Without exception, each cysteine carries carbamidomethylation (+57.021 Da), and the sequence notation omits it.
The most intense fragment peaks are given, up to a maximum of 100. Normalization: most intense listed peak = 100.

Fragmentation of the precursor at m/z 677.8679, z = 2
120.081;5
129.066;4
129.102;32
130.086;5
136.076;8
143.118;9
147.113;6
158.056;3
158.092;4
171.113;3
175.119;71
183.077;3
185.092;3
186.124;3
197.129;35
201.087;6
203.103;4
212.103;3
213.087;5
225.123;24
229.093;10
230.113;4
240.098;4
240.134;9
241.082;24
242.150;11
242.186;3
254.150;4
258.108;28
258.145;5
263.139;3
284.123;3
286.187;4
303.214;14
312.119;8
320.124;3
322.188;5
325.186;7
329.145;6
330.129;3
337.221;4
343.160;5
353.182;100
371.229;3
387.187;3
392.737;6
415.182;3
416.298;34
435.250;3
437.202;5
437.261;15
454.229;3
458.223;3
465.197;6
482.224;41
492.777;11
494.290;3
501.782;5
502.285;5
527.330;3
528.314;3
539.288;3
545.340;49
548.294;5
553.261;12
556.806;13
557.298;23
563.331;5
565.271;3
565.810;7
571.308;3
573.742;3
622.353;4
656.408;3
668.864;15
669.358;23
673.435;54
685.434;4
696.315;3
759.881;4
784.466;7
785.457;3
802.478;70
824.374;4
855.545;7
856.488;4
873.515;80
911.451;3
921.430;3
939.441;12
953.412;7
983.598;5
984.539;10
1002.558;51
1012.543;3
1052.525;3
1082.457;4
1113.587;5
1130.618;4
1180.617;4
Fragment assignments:
| m/z | ion |
|---|---|
| 175.119 | y1 |
| 303.214 | y2 |
| 416.298 | y3 |
| 545.340 | y4 |
| 673.435 | y5 |
| 337.221 | y5++ |
| 802.478 | y6 |
| 873.515 | y7 |
| 437.261 | y7++ |
| 1002.558 | y8 |
| 501.782 | y8++ |
| 1130.618 | y9 |
| 565.810 | y9++ |
| 622.353 | y10++ |
| 225.123 | b2 |
| 353.182 | b3 |
| 482.224 | b4 |
| 553.261 | b5 |
| 939.441 | b8 |
| 1052.525 | b9 |
| 1180.617 | b10 |
| 158.092 | y1-NH3 |
| 286.187 | y2-NH3 |
| 527.330 | y4-H2O |
| 528.314 | y4-NH3 |
| 656.408 | y5-NH3 |
| 784.466 | y6-H2O |
| 785.457 | y6-NH3 |
| 392.737 | y6-H2O++ |
| 856.488 | y7-NH3 |
| 984.539 | y8-H2O |
| 492.777 | y8-H2O++ |
| 1113.587 | y9-NH3 |
| 556.806 | y9-H2O++ |
| 557.298 | y9-NH3++ |
| 465.197 | b4-NH3 |
| 921.430 | b8-H2O |
| 197.129 | a2 |
| 325.186 | a3 |
| 454.229 | a4 |
| 911.451 | a8 |
| 668.864 | p-H2O++ |
| 669.358 | p-NH3++ |
| 183.077 | internal EA-H2O |
| 201.087 | internal EA |
| 230.113 | internal QE-CO |
| 240.098 | internal QE-H2O |
| 240.134 | internal EK-H2O |
| 242.150 | internal LQ |
| 242.186 | internal LK |
| 258.108 | internal QE |
| 258.145 | internal EK |
| 312.119 | internal EAE-H2O |
| 329.145 | internal QEA |
| 330.129 | internal EAE |
| 371.229 | internal KEL |
| 387.187 | internal EKE |
| 458.223 | internal EAEK |
| 502.285 | y8++ isotope |
Ranked matches:
1. [-17.0265]-QLQEAEKELKR, confident
PTMs: cyclisation to pyroglutamate on the N-terminus; Monoisotopic mass: 1353.7252 Da; Precursor error: -2.9 ppm; Matched intensity: 81%; Protein: Laminin subunit gamma-1 (LAMC1, P11047); Protein positions: 1467-1477; Neutral mass: 1353.721 Da; Residues the ladder does not order: none

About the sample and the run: Sample: Homo sapiens. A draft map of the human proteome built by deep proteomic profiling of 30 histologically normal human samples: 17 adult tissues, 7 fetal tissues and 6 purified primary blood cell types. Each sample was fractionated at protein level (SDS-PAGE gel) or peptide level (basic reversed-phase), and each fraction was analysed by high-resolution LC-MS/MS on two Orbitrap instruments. Sample details: clinical group: histologically normal; time: fetal; material: heart; extract: basic reversed-phase peptide fractionation; method: basic reversed-phase fractionation, LTQ Orbitrap Elite; fraction: 06. The digesting enzyme was trypsin. Fragmentation was carried out by HCD.